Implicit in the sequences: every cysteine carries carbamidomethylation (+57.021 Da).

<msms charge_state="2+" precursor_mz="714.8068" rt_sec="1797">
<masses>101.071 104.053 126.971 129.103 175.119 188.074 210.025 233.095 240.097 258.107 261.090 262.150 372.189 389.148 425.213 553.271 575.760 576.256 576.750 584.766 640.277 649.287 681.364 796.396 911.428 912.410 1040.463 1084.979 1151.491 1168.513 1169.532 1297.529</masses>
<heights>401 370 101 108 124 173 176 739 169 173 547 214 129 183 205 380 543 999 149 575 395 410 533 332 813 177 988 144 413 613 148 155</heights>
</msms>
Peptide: MEQEDDKQYSR
Certainty: very strong, 99%
Alternative assignments: nothing close
Modifications: none; Chemical formula: C57H89N17O24S; Intensity explained: 89%; Backbone bonds with an ion: 10 of 10; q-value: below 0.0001; Source protein: Transcriptional antiactivator ExsD (exsD, Q9I321); Organism: Pseudomonas aeruginosa
Ions assigned:
  175.12 y1
  262.15 y2
  425.21 y3
  553.27 y4
  681.36 y5
  796.40 y6
  911.43 y7
  1040.46 y8
  1168.51 y9
  584.77 y9^2+
  649.29 y10^2+
  261.09 b2
  389.15 b3
  1151.49 y9-17
  575.76 y9-18^2+
  576.26 y9-17^2+
  640.28 y10-18^2+
  233.10 a2
  240.10 EQ-18 internal
  258.11 EQ internal
  372.19 DKQ internal
  101.07 imm. Q
  104.05 imm. M

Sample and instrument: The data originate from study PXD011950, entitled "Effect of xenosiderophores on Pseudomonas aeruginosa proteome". The sample was obtained from Pseudomonas aeruginosa PAO1. Enzyme: trypsin. The peptides were measured on Q Exactive.